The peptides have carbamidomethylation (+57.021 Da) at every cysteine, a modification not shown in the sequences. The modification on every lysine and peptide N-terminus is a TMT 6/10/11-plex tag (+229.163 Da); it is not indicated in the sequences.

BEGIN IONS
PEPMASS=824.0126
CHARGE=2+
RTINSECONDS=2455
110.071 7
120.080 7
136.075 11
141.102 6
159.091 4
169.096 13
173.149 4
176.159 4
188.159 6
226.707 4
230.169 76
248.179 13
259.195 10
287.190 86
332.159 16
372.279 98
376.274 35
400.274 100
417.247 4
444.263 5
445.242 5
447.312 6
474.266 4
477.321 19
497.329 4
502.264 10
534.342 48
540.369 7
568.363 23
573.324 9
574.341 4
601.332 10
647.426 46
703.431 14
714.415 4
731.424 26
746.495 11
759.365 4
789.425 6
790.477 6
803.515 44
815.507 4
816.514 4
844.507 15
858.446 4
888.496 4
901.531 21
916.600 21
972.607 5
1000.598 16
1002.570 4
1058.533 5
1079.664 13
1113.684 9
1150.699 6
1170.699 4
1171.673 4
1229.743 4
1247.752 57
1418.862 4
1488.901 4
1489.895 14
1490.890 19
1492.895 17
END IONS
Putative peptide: GIPAYLGVLGTK
ID confidence: very high
Lower-ranked matches: none close
Chemical formula: C72[13C]8H133N15[15N]2O19 | Precursor mass error: -4.0 ppm | Explained intensity: 83% | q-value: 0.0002 | Precursor neutral mass: 1646.011 Da | Residues whose order the peaks leave open: none
Fragment ions:
ion	m/z
y1 +K	376.274
y2 +T	477.321
y3 +G	534.342
y4 +L	647.426
y5 +V	746.495
y6 +G	803.515
y7 +L	916.600
y8 +Y	1079.664
y9 +A	1150.699
y10 +P	1247.752
b1 +G	287.190
b2 +I	400.274
b3 +P	497.329
b4 +A	568.363
b5 +Y	731.424
b6 +L	844.507
b7 +G	901.531
b8 +V	1000.598
b9 +L	1113.684
b10 +G	1170.699
y10-H2O	1229.743
a1	259.195
a2	372.279
a4	540.369
a5	703.431
a6	816.514
a8	972.607
int(PA-CO)	141.102
int(PA)	169.096
int(PAY)	332.159
int(IPAY)	445.242
int(PAYLG)	502.264
int(PAYLGV)	601.332
immonium Y	136.075
tag ion	230.169

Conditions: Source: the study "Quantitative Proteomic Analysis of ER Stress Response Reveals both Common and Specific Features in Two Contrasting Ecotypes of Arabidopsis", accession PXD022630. Source organism: Arabidopsis thaliana. Sample conditions: material: whole seedlings. Cleavage enzyme: trypsin. MS instrument: Q Exactive | fragmentation: HCD.